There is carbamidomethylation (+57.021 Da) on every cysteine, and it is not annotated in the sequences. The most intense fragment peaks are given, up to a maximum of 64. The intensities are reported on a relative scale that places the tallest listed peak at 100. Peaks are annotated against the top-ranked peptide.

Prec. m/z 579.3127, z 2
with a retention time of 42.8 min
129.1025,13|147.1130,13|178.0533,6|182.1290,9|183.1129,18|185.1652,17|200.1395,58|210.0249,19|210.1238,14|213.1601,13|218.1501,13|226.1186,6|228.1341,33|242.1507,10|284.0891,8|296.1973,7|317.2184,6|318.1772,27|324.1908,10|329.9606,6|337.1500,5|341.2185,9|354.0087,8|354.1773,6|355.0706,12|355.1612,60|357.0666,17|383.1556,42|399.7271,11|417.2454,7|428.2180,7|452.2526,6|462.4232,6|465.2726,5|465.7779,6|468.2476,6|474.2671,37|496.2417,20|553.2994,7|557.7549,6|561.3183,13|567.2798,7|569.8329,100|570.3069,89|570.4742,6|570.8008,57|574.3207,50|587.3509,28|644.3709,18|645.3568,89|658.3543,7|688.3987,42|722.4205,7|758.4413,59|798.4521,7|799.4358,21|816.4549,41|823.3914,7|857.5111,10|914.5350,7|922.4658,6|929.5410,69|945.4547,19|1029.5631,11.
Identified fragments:
y(1) 147.1130
y(2) 218.1501
y(3) 317.2184
y(6) 574.3207
y(7) 645.3568
y(8) 758.4413
y(9) 857.5111
y(10) 914.5350
y(11) 1029.5631
y(1)-H2O 129.1025
y(2)-H2O 200.1395
b(3)-NH3 284.0891
b(4)-NH3 383.1556
b(5)-NH3 496.2417
b(6)-NH3 567.2798
b(9)-H2O 823.3914
b(10)-H2O 922.4658
precursor-H2O²⁺ 570.3069
precursor-NH3²⁺ 570.8008
int(LAG) 242.1507
Proposed peptide: QDGVLAGAEVAK (99%)
Modifications: none
Calculated monoisotopic mass: 1156.6088 Da
Mass error: +1.8 ppm
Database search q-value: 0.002
Protein: Probable nicotinate-nucleotide pyrophosphorylase [carboxylating] (nadC, A0A916KN84)
Position in protein: 43-54
Protein's organism: Dehalococcoides mccartyi
Measured neutral mass: 1156.611 Da
Stretches of unproven order: G7-E9
Further peaks fit a co-eluting peptide: QVIQTLGVGNK, charge 2, m/z 578.84; its peaks: b(2) 228.1341, y(3) 318.1772, b(3) 341.2185, y(4) 417.2454, y(5) 474.2671, y(6) 587.3509, y(7) 688.3987, y(8) 816.4549, y(9) 929.5410

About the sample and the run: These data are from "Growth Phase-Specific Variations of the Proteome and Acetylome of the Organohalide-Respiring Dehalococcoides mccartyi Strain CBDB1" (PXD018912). The sample originates from Dehalococcoides mccartyi CBDB1. Sample conditions: strain: CBDB1; material: cells; medium: carbonate-buffered synthetic medium with acetate, hydrogen and 1,2,3-trichlorobenzene. Proteins were cut into peptides with trypsin.